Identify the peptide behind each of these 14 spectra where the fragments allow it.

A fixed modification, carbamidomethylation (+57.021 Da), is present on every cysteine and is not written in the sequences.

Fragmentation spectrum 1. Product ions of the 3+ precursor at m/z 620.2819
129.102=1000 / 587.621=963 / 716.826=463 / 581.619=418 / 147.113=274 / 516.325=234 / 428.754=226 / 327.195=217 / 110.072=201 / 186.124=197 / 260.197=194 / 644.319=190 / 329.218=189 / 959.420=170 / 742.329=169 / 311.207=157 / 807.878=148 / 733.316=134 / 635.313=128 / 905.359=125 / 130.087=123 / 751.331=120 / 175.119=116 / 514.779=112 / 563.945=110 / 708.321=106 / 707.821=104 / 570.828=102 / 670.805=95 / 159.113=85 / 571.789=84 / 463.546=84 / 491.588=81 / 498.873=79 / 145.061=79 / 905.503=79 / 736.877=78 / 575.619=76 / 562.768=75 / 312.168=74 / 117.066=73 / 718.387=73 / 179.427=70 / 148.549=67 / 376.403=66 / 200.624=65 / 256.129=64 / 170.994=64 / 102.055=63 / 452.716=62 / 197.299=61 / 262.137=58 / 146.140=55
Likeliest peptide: unknown

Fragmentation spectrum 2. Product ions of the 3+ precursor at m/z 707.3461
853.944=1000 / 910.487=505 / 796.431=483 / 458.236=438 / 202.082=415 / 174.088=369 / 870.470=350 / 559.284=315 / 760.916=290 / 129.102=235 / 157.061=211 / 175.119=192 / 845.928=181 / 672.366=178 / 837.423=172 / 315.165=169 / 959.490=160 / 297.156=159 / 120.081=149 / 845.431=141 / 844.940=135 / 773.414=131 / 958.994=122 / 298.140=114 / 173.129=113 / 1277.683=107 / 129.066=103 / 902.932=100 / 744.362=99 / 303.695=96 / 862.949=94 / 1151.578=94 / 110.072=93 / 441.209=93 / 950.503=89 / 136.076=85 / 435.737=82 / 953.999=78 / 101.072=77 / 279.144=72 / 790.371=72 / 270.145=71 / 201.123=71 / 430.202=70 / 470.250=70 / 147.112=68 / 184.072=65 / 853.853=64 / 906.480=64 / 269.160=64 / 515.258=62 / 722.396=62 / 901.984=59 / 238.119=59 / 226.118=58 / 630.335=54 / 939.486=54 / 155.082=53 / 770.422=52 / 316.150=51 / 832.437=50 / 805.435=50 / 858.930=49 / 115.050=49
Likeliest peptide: unassigned

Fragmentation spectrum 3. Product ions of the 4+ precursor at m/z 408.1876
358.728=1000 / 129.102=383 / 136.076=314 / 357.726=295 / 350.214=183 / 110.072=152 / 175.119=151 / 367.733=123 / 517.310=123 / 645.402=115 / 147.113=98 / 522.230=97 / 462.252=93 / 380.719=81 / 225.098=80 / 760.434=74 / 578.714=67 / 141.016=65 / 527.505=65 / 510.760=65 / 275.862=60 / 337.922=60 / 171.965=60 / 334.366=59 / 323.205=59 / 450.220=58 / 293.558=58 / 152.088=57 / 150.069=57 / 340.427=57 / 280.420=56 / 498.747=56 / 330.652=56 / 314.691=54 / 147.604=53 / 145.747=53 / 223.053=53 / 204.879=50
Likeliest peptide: no peptide assigned

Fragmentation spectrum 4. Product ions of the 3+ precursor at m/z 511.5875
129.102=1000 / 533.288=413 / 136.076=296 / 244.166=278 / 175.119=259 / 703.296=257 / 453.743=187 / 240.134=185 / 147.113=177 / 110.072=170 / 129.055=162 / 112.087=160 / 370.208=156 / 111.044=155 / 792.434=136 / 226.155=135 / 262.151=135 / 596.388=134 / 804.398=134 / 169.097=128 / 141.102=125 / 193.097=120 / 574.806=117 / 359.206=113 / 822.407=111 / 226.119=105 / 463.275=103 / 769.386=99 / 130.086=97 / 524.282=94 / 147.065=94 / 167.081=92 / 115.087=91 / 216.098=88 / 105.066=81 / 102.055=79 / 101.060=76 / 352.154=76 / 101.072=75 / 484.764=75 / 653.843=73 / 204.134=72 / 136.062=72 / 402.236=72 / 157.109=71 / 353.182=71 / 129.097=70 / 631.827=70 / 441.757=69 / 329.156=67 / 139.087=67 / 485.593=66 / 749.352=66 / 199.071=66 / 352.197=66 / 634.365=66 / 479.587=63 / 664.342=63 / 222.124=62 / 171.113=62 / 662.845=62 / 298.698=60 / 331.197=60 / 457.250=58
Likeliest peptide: KGTT[Phospho]PPRSPEASPK
Estimated confidence: fairly confident
Next best: KGT[Phospho]TPPRSPEASPK, doubtful
Localization is not certain.
Peak annotations for the leading candidate: y1-H2O (129.102); y10(2+) (533.288); y2 (244.166); y1 (147.113); immonium R-NH3 (112.087); b4-H3PO4 (370.208); y2-H2O (226.155); b2-NH3 (169.097); y11-H3PO4(2+) (574.806); y1-NH3 (130.086); y10-H2O(2+) (524.282); immonium E (102.055); y9(2+) (484.764); y13-H3PO4(2+) (653.843); y4 (402.236); int PPRSPE (664.342); y3 (331.197)

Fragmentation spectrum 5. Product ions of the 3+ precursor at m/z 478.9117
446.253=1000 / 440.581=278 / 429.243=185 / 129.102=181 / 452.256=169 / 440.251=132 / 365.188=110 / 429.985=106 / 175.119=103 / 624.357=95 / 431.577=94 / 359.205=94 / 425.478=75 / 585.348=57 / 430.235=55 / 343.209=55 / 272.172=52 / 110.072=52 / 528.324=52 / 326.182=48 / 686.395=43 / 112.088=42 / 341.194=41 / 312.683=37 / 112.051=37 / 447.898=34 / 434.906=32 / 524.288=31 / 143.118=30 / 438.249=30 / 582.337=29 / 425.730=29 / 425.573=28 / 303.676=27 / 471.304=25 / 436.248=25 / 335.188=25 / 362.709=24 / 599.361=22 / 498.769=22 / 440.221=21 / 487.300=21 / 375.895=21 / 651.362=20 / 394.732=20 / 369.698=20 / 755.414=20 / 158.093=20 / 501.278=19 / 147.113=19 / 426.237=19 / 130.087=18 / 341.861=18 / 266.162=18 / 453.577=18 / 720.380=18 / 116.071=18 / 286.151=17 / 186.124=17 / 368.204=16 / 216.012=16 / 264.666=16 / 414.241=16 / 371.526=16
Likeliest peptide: no reliable match

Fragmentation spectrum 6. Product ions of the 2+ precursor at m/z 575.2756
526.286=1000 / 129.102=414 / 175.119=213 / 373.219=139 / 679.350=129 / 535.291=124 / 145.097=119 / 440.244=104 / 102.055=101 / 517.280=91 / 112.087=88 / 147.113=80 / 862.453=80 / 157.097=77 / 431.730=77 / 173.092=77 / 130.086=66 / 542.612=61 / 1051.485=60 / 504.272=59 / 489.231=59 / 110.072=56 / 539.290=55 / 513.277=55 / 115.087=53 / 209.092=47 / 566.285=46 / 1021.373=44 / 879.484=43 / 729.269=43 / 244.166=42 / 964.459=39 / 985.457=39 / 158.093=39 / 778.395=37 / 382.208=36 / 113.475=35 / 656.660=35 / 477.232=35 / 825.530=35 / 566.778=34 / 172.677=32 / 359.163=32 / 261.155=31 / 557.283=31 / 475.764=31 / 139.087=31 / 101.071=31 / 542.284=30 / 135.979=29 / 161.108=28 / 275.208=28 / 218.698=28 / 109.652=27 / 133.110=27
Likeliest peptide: unassigned

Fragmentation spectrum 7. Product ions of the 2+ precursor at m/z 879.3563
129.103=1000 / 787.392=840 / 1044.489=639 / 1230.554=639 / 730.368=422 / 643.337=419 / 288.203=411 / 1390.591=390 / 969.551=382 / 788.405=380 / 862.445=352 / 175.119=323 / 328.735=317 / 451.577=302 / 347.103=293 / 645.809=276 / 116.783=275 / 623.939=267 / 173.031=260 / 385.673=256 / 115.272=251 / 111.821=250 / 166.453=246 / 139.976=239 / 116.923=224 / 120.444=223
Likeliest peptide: S[Phospho]SLCGEEQGSPEELR
Estimated confidence: tentative
Next best: SS[Phospho]LCGEEQGSPEELR, doubtful
Localization is not certain.
Peak annotations for the leading candidate: y7 (787.392); y9 (1044.489); y11 (1230.554); y6 (730.368); y5 (643.337); y2 (288.203); y12 (1390.591); y7+i (788.405); y1 (175.119); int CGE (347.103)

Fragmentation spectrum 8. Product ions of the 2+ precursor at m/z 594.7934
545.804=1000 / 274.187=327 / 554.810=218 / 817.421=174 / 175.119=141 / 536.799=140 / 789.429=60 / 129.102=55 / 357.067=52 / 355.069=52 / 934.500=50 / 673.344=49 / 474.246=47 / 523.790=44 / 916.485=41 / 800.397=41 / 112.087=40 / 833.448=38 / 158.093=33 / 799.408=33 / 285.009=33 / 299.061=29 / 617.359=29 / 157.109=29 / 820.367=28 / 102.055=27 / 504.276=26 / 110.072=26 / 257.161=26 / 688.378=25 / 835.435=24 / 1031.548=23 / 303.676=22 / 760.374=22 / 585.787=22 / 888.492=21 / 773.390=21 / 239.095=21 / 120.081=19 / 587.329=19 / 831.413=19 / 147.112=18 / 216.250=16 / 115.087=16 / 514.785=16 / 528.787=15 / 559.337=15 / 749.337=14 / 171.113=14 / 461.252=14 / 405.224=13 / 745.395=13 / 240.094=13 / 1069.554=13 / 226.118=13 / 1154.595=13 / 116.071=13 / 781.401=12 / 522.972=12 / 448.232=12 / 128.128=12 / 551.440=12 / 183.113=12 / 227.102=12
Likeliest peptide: RTFS[Phospho]LTEVR
Estimated confidence: confident
Peak annotations: prec-H3PO4(2+) (545.804); y2 (274.187); b7-H3PO4 (817.421); y1 (175.119); y8-H3PO4 (934.500); b4-H3PO4 (474.246); b8-H3PO4 (916.485); immonium R-NH3 (112.087); y7-H3PO4 (833.448); y1-NH3 (158.093); y5 (617.359); y1-H2O (157.109); immonium E (102.055); y4 (504.276); y2-NH3 (257.161); b6-H3PO4 (688.378); prec-H2O(2+) (585.787); immonium F (120.081); b5-H3PO4 (587.329); b3 (405.224)

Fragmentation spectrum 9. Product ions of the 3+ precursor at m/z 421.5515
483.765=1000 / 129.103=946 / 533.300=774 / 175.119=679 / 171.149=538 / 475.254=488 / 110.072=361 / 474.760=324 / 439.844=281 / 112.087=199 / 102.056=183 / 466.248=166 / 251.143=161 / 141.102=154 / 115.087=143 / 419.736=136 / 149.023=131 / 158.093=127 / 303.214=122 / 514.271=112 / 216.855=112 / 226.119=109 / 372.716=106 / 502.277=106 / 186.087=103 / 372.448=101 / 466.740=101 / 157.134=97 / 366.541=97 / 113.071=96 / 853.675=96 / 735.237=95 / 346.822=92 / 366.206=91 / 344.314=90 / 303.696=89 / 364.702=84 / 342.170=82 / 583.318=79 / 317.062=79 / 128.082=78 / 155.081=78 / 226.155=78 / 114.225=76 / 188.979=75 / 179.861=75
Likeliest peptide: VVQS[Phospho]VRHTTR
Estimated confidence: fairly confident
Peak annotations: y8-H3PO4(2+) (483.765); y9-H3PO4(2+) (533.300); y1 (175.119); a2 (171.149); immonium H (110.072); immonium R-NH3 (112.087); y7-H3PO4(2+) (419.736); y1-NH3 (158.093); y4 (514.271)

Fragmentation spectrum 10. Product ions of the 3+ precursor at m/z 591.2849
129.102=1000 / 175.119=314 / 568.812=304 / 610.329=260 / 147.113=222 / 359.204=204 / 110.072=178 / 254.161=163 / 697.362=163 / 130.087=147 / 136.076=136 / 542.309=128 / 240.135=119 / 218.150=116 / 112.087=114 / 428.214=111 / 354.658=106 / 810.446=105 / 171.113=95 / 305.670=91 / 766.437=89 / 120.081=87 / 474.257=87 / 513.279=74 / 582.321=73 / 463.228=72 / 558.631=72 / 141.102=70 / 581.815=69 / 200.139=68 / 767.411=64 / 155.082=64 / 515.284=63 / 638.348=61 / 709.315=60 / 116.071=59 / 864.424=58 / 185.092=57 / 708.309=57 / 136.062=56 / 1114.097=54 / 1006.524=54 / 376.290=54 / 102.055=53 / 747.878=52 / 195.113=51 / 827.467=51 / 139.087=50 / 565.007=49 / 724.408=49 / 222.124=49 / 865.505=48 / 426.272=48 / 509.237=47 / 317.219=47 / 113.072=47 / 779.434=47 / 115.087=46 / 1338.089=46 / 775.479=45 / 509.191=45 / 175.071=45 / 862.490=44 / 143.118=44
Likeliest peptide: KTES[Phospho]PIKLSPAT[Phospho]PSR
Estimated confidence: fairly confident
Next best: KT[Phospho]ESPIKLSPAT[Phospho]PSR, doubtful
Localization is not certain.
Peak annotations for the leading candidate: y1 (175.119); y6-H3PO4 (610.329); y7-H3PO4 (697.362); immonium R-NH3 (112.087); b4-H3PO4 (428.214); y6(2+) (354.658); y8-H3PO4 (810.446); y6-H3PO4(2+) (305.670); y5-H3PO4 (513.279); prec-H3PO4(3+) (558.631); b6-H3PO4 (638.348); b7 (864.424); y6 (708.309); immonium E (102.055); int KLSP (426.272)

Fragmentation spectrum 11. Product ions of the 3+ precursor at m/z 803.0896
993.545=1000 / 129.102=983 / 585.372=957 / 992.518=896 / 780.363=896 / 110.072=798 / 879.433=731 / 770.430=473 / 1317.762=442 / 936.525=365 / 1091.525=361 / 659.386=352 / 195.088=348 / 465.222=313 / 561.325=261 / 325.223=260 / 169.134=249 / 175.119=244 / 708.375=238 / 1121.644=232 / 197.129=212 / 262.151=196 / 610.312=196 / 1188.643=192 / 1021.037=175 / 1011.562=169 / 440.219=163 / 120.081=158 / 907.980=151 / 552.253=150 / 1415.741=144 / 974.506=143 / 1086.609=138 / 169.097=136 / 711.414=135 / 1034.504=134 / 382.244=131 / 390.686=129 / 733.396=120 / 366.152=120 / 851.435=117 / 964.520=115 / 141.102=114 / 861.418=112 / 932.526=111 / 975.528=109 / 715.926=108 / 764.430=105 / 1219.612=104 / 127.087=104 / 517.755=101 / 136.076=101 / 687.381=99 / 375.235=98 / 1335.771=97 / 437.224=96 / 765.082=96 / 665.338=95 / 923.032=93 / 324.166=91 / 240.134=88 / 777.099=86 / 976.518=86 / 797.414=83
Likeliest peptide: HGGNVSLDVLPVKGPQGS[Phospho]PLLSR
Estimated confidence: confident
Peak annotations: y10-H3PO4 (993.545); y5 (585.372); b10 (992.518); b8 (780.363); immonium H (110.072); b9 (879.433); prec-H3PO4(3+) (770.430); y13-H3PO4 (1317.762); y9-H3PO4 (936.525); y10 (1091.525); y13-H3PO4(2+) (659.386); b2 (195.088); b5 (465.222); y11-H3PO4(2+) (561.325); int PVK (325.223); int PV-CO (169.134); y1 (175.119); y13(2+) (708.375); y11-H3PO4 (1121.644); int PV (197.129); y2 (262.151); y11(2+) (610.312); b12 (1188.643); b9(2+) (440.219); b6 (552.253); y13 (1415.741); b10-H2O (974.506); y22-H3PO4(2+) (1086.609); y7-H3PO4 (711.414); y9 (1034.504); int PVKG (382.244); b8(2+) (390.686); b4 (366.152); a9 (851.435); a10 (964.520); b9-H2O (861.418); y14-H3PO4(2+) (715.926); y11 (1219.612); y9(2+) (517.755); b14(2+) (687.381); y3 (375.235); a5 (437.224); b7 (665.338); y18-H3PO4(2+) (923.032); b7-H2O(2+) (324.166); prec-NH3(3+) (797.414)

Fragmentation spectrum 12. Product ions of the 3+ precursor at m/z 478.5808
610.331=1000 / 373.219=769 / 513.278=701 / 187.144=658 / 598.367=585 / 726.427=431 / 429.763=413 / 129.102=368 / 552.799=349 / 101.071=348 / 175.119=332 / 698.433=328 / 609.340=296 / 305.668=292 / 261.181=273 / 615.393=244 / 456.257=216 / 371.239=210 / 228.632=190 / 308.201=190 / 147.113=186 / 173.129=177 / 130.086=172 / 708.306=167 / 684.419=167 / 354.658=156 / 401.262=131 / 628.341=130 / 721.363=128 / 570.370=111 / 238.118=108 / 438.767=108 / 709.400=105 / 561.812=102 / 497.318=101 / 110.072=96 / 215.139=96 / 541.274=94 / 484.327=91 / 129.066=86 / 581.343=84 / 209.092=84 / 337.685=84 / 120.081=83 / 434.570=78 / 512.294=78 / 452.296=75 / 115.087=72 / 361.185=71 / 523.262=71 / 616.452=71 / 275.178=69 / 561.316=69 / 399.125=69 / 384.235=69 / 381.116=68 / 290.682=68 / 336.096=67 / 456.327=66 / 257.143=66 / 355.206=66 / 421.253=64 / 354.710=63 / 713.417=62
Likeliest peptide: TLRLNQPGT[Phospho]PTR
Estimated confidence: confident
Peak annotations: y6-H3PO4 (610.331); y3 (373.219); y5-H3PO4 (513.278); a2 (187.144); b5 (598.367); b6 (726.427); immonium Q (101.071); y1 (175.119); a6 (698.433); y6-H3PO4(2+) (305.668); y4-H3PO4 (456.257); b3 (371.239); y4-H3PO4(2+) (228.632); y6 (708.306); y6(2+) (354.658); a5 (570.370); b6-NH3 (709.400); int LRLN (497.318); b2 (215.139); b4 (484.327); b5-NH3 (581.343); int RLNQ (512.294); y10-H3PO4(2+) (561.316); int RLN (384.235); b5-H2O(2+) (290.682); int PGT[Phospho] (336.096); a4 (456.327); y5-H3PO4(2+) (257.143); y3-H2O (355.206); b6-H2O(2+) (354.710)

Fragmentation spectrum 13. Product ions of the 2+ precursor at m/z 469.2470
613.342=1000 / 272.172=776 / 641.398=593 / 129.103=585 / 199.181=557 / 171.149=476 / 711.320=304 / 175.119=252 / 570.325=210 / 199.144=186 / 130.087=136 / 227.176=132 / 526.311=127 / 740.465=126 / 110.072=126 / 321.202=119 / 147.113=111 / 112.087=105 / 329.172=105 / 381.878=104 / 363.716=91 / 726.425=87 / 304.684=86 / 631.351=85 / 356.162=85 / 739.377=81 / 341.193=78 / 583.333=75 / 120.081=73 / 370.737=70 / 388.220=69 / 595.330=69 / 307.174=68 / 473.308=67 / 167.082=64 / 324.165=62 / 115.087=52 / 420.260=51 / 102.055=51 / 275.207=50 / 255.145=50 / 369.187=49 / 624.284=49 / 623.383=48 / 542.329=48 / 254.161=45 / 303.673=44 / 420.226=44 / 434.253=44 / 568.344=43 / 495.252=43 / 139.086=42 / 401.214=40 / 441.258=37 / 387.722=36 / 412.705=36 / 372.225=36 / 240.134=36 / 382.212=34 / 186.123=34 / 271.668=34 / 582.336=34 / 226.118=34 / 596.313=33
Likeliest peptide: no reliable match

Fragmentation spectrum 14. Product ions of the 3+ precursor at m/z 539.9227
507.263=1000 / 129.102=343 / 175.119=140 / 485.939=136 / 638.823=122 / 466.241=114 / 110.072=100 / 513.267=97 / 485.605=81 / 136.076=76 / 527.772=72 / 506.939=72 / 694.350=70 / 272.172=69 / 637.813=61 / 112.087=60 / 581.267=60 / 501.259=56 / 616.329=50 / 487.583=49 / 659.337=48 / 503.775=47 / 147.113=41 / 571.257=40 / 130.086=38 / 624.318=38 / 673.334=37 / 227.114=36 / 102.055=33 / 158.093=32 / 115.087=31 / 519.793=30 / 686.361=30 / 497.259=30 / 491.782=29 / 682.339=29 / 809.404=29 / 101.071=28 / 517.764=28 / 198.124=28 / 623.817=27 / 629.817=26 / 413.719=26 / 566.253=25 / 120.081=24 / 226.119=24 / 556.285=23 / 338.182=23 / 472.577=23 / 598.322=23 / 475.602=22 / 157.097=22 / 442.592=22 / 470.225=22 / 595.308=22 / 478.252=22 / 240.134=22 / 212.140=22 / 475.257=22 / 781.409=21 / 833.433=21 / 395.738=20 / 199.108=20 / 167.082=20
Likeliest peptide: SRSNS[Phospho]GVRLDGYAR
Estimated confidence: leaning
Next best: SRS[Phospho]NSGVRLDGYAR, doubtful
Localization is not certain.
Peak annotations for the leading candidate: prec-H3PO4(3+) (507.263); int GV-CO (129.102); y1 (175.119); y12-H3PO4(2+) (638.823); y4 (466.241); immonium Y (136.076); b10-H3PO4(2+) (527.772); y6 (694.350); b12-H3PO4(2+) (637.813); immonium R-NH3 (112.087); y5 (581.267); y9(2+) (503.775); b6-H3PO4 (571.257); b13-H3PO4(2+) (673.334); b2-NH3 (227.114); y1-NH3 (158.093); b8-H3PO4(2+) (413.719); b11-H3PO4(2+) (556.285); int GV (157.097); y11-H3PO4(2+) (595.308); y7-NH3 (833.433)

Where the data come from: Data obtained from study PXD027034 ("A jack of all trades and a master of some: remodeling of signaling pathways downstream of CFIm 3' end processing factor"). Sampled organism(s): Homo sapiens. The instrument was Q Exactive HF.